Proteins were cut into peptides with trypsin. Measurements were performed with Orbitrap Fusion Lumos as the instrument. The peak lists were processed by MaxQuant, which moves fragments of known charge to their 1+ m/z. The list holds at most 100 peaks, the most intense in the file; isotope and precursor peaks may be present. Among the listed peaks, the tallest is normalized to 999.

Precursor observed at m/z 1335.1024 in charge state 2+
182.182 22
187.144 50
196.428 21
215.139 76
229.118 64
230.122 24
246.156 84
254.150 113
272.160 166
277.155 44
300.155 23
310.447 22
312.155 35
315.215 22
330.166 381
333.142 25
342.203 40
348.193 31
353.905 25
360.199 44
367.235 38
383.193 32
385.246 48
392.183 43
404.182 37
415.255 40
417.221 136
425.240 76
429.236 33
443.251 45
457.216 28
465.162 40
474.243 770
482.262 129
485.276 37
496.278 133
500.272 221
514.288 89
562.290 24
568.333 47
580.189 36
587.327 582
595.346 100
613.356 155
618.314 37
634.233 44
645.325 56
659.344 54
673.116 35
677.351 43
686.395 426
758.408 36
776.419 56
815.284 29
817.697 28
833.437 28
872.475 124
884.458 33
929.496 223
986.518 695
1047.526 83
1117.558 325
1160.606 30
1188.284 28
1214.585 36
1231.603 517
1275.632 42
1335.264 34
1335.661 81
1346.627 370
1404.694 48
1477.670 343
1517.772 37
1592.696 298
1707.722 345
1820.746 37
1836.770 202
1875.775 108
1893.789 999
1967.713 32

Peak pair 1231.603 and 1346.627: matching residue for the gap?
The spacing comes out at 115.024. That corresponds to aspartate (D), residue mass 115.027.

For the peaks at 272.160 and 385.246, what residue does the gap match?
The match is leucine or isoleucine (L/I): gap 113.086, residue mass 113.084.

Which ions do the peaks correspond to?
187.144 [internal-TL-CO], 215.139 [internal-TL], 229.118 [internal-LD], 230.122 [internal-LD iso1], 246.156 [y2], 254.150 [b3-H2O], 272.160 [b3], 277.155 [internal-LY], 312.155 [internal-TLD-H2O], 330.166 [internal-TLD], 342.203 [internal-LDL], 360.199 [y3], 367.235 [b4-H2O], 385.246 [b4], 392.183 [internal-DLY], 417.221 [y4], 429.236 [internal-VTLD], 443.251 [internal-TLDL], 457.216 [y5-NH3], 465.162 [internal-YGED], 474.243 [y5], 482.262 [b5-H2O], 500.272 [b5], 587.327 [y6], 595.346 [b6-H2O], 613.356 [b6], 686.395 [y7], 758.408 [b7-H2O], 776.419 [b7], 833.437 [b8], 872.475 [y8], 929.496 [y9], 986.518 [y10], 1117.558 [y11], 1214.585 [y12-NH3], 1231.603 [y12], 1346.627 [y13], 1477.670 [y14], 1592.696 [y15], 1707.722 [y16], 1836.770 [y17], 1875.775 [y18-H2O], 1893.789 [y18]

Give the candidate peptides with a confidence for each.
{"AVTLDLYGEDDMDNMGGWVLGGNAR": "99%"}

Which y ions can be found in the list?
y2, y3, y4, y5, y6, y7, y8, y9, y10, y11, y12, y13, y14, y15, y16, y17 and y18.

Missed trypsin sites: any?
No site was missed.